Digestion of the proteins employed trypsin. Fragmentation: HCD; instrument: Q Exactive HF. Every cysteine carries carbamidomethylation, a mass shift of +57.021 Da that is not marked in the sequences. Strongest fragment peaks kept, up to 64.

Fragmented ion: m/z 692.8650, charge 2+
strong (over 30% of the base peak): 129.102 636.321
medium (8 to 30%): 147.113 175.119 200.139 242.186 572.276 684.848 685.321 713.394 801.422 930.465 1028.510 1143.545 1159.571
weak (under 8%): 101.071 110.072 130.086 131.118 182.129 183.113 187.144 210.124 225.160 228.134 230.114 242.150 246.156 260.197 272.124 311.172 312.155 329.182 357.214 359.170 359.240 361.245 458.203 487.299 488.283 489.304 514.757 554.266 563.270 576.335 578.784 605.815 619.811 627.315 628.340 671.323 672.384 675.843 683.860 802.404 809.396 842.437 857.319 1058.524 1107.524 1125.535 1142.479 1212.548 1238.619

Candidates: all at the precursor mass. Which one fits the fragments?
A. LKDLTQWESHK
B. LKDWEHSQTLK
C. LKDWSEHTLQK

B, that is, LKDWEHSQTLK. In terms of matched b and y ions, the counts are 10 for A, 19 for B and 12 for C.

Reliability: 0.99
Ions assigned: imm(Q) 101.071 | imm(H) 110.072 | y1-H2O 129.102 | y1-NH3 130.086 | y1 147.113 | b2-NH3 225.160 | int(QT) 230.114 | b2 242.186 | y2 260.197 | b3 357.214 | y3 361.245 | y4 489.304 | y8++ 514.757 | b9-H2O++ 554.266 | b9++ 563.270 | y9++ 572.276 | y5 576.335 | b10++ 619.811 | y10-H2O++ 627.315 | y10++ 636.321 | prec-H2O++ 683.860 | y6 713.394 | b6 809.396 | y7 842.437 | y8 1028.510 | b9-H2O 1107.524 | b9 1125.535 | y9 1143.545 | b10 1238.619
Apparently also in the isolation window: QVTQEEGQQLAR (2+), giving y1 175.119 | b2 228.134 | y2 246.156 | b3 329.182 | y3 359.240 | y4 487.299 | y6 672.384 | y7 801.422 | y8 930.465 | y9 1058.524 | y10 1159.571